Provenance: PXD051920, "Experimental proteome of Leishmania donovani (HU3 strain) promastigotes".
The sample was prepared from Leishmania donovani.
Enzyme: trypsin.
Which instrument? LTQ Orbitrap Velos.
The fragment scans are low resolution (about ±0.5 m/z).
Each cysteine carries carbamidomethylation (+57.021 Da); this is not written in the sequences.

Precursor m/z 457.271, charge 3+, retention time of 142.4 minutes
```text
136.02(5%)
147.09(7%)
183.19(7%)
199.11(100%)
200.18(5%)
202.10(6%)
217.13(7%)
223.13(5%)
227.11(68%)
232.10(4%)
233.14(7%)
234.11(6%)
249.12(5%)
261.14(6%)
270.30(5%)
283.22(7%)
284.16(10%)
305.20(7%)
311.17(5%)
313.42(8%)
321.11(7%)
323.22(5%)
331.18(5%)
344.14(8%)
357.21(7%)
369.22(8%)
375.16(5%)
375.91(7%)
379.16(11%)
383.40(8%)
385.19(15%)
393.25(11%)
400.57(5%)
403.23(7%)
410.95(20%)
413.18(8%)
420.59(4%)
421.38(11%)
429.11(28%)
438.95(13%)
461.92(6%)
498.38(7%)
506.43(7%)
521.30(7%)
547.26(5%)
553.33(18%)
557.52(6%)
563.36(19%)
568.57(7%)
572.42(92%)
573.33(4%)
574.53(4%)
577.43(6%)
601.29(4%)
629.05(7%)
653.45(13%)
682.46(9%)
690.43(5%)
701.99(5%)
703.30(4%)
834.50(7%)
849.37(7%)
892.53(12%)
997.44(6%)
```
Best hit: LLGSFGLEGIVHK (prob. 99%)
Formula: C64H104N16O17
Bonds covered: 4 of 12
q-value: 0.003
Observed mass: 1368.791 Da
Residues the ladder does not order: G3-L7, G9-H12
Matched peaks: 147.09 [y1]; 553.33 [y5]; 682.46 [y6]; 572.42 [y11^2]; 227.11 [b2]; 834.50 [y8-18]; 563.36 [y11-18^2]; 199.11 [a2]; 284.16 [y2 or b3]